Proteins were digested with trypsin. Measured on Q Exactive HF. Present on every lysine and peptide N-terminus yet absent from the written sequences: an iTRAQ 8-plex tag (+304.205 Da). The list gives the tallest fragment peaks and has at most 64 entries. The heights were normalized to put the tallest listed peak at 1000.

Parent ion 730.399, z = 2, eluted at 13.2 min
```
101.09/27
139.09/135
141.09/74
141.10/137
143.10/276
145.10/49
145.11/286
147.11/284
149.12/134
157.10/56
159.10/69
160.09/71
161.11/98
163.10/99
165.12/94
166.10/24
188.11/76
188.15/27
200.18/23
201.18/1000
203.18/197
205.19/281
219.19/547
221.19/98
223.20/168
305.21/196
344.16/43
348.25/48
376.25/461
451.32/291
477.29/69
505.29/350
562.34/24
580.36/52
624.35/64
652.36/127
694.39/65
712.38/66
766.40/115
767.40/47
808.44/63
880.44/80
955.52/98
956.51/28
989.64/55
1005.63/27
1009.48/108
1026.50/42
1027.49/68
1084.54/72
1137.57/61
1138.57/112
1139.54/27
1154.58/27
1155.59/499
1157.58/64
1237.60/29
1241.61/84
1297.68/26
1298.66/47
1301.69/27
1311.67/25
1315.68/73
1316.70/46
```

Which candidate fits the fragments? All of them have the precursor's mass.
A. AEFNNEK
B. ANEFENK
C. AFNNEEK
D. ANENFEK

Pick A, AEFNNEK. A count of matched b and y ions gives 12 for A, 6 for B, 6 for C and 6 for D.

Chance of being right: 0.90
Assignments: 305.21 [whole tag]; 348.25 [a(1)]; 376.25 [b(1)]; 451.32 [y(1)]; 477.29 [a(2)]; 505.29 [b(2)]; 562.34 [y(2)-H2O]; 580.36 [y(2)]; 624.35 [a(3)]; 652.36 [b(3)]; 694.39 [y(3)]; 766.40 [b(4)]; 808.44 [y(4)]; 880.44 [b(5)]; 955.52 [y(5)]; 1009.48 [b(6)]; 1084.54 [y(6)]